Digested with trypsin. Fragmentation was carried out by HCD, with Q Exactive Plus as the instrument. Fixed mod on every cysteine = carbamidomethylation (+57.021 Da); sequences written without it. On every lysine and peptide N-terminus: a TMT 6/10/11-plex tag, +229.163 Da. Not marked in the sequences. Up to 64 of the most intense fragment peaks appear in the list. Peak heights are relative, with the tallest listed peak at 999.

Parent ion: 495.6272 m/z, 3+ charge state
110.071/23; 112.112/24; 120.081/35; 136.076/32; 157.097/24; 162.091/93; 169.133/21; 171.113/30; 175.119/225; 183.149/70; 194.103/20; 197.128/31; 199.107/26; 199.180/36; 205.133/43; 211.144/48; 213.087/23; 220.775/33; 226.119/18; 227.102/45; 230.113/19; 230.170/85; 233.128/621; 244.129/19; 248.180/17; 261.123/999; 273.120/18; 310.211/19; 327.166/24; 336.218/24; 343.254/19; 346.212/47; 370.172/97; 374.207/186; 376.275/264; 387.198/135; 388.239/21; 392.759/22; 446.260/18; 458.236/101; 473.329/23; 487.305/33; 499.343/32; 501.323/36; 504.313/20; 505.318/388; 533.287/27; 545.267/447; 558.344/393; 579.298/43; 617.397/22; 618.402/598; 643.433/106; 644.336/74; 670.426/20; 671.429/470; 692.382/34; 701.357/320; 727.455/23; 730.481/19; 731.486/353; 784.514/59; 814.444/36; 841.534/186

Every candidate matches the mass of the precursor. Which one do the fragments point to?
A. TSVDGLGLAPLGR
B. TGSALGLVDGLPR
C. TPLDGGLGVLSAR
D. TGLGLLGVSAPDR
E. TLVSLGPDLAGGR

Option: D; peptide: TGLGLLGVSAPDR. Tally of matched b and y ions: 1 for A, 2 for B, 1 for C, 14 for D and 1 for E.

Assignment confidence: confident, 99%
Annotated peaks: 175.119 (y1) | 194.103 (y3++) | 226.119 (internal GVS-H2O) | 230.170 (cleaved tag) | 244.129 (internal GVS) | 273.120 (y2-NH3) | 370.172 (y3-NH3) | 387.198 (y3) | 388.239 (b2) | 458.236 (y4) | 473.329 (a3) | 501.323 (b3) | 545.267 (y5) | 558.344 (b4) | 643.433 (a5) | 644.336 (y6) | 671.429 (b5) | 701.357 (y7) | 784.514 (b6) | 814.444 (y8) | 841.534 (b7)